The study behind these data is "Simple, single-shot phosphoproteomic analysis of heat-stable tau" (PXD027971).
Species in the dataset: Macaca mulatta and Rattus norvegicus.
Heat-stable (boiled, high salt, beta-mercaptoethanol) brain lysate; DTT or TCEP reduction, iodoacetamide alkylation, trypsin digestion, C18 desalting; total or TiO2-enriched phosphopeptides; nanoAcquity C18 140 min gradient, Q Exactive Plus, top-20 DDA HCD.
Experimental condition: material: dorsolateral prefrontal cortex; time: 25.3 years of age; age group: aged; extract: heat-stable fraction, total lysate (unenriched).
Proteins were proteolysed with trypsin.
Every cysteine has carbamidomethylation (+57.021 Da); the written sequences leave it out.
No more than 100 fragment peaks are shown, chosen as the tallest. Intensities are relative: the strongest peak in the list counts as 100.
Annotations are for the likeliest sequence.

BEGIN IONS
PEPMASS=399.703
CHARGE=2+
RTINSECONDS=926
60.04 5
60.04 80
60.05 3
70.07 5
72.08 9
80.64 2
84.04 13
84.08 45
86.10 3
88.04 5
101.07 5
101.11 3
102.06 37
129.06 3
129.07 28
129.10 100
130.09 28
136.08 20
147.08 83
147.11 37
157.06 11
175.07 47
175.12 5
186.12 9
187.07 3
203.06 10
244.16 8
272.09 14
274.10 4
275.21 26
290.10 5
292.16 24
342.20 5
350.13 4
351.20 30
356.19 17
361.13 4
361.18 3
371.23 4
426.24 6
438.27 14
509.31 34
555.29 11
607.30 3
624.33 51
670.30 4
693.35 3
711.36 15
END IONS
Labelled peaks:
m/z 60.04: a1
m/z 84.08: immonium K-NH3
m/z 88.04: immonium D
m/z 101.11: immonium K
m/z 129.10: y1-H2O
m/z 130.09: y1-NH3
m/z 136.08: immonium Y
m/z 147.08: a2
m/z 147.11: y1
m/z 157.06: b2-H2O
m/z 175.07: b2
m/z 187.07: DA internal
m/z 203.06: SD internal
m/z 272.09: b3-H2O
m/z 274.10: SDA internal
m/z 275.21: y2
m/z 290.10: b3
m/z 292.16: YK internal
m/z 350.13: DAY internal
m/z 356.19: y6^2
m/z 361.13: b4
m/z 438.27: y3
m/z 509.31: y4
m/z 607.30: y5-NH3
m/z 624.33: y5
m/z 693.35: y6-H2O
m/z 711.36: y6
Top candidate: SSDAYKK
Conf.: very strong
Not ruled out: -
Modifications: none; Theoretical neutral mass: 797.3919 Da; Intensity explained: 78%; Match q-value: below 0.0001; Residues the ladder does not order: none